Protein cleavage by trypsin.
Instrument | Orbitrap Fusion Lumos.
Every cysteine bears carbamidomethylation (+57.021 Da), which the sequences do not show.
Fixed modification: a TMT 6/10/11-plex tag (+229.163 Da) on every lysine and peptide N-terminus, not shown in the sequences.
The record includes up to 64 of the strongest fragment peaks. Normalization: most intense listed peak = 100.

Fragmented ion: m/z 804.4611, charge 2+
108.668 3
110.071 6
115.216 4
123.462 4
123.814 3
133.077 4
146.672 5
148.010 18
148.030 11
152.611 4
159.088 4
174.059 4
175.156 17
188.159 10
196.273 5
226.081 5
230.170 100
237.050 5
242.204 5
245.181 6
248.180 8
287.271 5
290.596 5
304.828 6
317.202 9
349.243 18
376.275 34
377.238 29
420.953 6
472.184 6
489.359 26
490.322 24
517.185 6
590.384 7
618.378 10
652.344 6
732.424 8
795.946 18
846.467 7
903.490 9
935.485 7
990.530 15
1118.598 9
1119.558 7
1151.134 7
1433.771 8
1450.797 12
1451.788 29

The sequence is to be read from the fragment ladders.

Taking the precursor at m/z 804.4611 with its charge of 2+, we get a neutral mass of 1606.908 Da.

Take water plus a proton (19.018) as the start and read the y series from the C-terminus:
y1 376.275: +357.257 = K(+229.16)
y2 489.359: +113.084 = L/I
y 1118.598: +629.239 = a gap that this step does not resolve
The whole peptide (MH+) lies 489.32 above the last y ion, matching a mass that would fit F + L/I, after taking off the terminal +229.16

b-ion series, N-terminus onward, starting at 1.007 (a proton):
b1 377.238: +376.231 = F with the terminal +229.16
b2 490.322: +113.084 = L/I
b3 618.378: +128.056 = Q
b4 732.424: +114.046 = N
b5 846.467: +114.043 = N
b6 903.490: +57.023 = G
b8 1119.558: +216.068 = a mass that would fit D + T, or E + S
Remainder from the last b ion to MH+ minus water: 470.35 = a mass that would fit K(+229.16) + L/I

Sequence with mass gaps: FLQNNG[216.068 Da]LK. Leu and Ile weigh the same, so both are written L.

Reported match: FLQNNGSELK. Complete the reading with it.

SE accounts for the 216.068 gap (calc. 216.075).
Total: 1606.908 Da calculated, 1606.908 Da from the precursor.

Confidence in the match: 99%
Annotation: 230.170 (tag ion); 349.243 (a1); 376.275 (y1); 377.238 (b1); 489.359 (y2); 490.322 (b2); 590.384 (a3); 618.378 (b3); 732.424 (b4); 795.946 (parent-NH3++); 846.467 (b5); 903.490 (b6); 1118.598 (y8); 1119.558 (b8)